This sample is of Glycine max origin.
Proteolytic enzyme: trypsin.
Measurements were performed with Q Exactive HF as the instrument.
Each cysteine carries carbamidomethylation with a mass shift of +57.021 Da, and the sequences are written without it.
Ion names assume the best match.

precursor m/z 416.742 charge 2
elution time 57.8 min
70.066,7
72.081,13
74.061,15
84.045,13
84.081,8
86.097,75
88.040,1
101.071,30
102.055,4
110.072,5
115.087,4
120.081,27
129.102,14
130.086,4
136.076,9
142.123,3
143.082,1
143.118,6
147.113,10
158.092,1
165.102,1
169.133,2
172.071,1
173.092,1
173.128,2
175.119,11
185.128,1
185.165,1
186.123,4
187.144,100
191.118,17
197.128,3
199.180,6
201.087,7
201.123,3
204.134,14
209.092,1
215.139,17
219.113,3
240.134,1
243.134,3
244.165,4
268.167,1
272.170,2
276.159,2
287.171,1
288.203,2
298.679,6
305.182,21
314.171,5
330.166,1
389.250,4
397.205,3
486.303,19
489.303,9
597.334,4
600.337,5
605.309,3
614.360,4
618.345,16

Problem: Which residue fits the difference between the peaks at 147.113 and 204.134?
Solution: The step is 57.021; glycine (G) has residue mass 57.021 and matches it.

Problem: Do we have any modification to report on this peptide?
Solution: No, none.

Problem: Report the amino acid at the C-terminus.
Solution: K, that is, lysine.

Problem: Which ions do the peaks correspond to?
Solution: 187.144 a2; 86.097 L/I immonium; 305.182 y3; 215.139 b2; 618.345 y6; 74.061 a1; 204.134 y2; 129.102 y1-H2O; 84.045 E-H2O immonium; 147.113 y1; 489.303 y5; 84.081 K-NH3 immonium; 201.087 int. EA; 600.337 y6-H2O; 314.171 int. LEA; 102.055 E immonium; 130.086 y1-NH3; 186.123 y2-H2O; 243.134 int. LE; 201.123 y4-NH3++; 197.128 b2-H2O; 397.205 b4-H2O; 287.171 y3-H2O; 185.128 int. AL; 173.092 int. EA-CO

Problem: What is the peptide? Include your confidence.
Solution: TLEALTGK (very strong, 99%)

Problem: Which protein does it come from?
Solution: Uncharacterized protein (LOC100526984, C6T2Y2), residues 145 to 152.